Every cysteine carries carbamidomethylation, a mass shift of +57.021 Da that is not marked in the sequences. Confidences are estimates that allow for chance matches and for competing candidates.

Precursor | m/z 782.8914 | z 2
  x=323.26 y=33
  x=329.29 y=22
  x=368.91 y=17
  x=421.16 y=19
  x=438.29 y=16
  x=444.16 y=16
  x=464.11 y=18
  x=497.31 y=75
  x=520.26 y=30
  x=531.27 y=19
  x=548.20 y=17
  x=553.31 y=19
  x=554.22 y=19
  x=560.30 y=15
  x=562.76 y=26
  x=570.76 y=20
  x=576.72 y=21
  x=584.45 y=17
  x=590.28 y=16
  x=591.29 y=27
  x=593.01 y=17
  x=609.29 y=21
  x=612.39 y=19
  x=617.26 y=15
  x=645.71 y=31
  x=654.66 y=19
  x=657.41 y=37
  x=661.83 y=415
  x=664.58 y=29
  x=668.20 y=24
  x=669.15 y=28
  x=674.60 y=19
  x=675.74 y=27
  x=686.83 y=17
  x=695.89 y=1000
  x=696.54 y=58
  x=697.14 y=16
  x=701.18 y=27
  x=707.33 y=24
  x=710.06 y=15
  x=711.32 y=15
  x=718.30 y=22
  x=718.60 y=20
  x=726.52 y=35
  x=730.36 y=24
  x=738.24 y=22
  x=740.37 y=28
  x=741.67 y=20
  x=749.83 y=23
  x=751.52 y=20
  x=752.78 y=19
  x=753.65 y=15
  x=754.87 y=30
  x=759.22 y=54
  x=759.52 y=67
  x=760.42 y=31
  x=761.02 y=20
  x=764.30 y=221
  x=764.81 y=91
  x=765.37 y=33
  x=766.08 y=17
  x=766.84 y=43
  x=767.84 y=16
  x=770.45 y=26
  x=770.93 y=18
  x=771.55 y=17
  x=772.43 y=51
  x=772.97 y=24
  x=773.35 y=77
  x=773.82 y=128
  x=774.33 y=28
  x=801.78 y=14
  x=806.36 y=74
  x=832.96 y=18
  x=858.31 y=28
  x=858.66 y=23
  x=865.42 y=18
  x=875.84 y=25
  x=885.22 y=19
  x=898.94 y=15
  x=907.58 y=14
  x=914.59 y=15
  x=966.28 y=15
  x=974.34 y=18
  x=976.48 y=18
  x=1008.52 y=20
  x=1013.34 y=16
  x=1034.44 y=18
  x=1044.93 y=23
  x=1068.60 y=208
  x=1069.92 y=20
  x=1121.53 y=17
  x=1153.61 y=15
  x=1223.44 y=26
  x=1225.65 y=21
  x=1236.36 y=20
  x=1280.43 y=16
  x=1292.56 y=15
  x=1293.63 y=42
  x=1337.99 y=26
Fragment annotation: b5+ (497.31), y5+ (591.29), y6+ (661.83), y13++ (695.89), b7+ (707.33), y7+ (759.22), precursor-H2O++ (773.82), b8+ (806.36), y8+ (858.31), y10+ (1068.60), y12+ (1293.63)
Candidate: SSPPQPIVPADAEEK [99%]
Modified residues: none
Chemical formula: C68H109N17O25
Precursor error: -6.3 ppm
Cleavages seen: 7 of 14
Stretches of unproven order: P4-Q5, P6-I7, D11-K15

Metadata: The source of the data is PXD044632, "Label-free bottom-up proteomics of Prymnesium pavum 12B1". The sample analysed here came from Prymnesium parvum. Recorded for this sample: strain: 12B1; material: lyophilized cell pellet; extract: tryptic peptides (urea/SDS lysate). Digestion: trypsin. Data were collected with CID fragmentation on Orbitrap Fusion. MS2 resolution: low (0.5 m/z tolerance).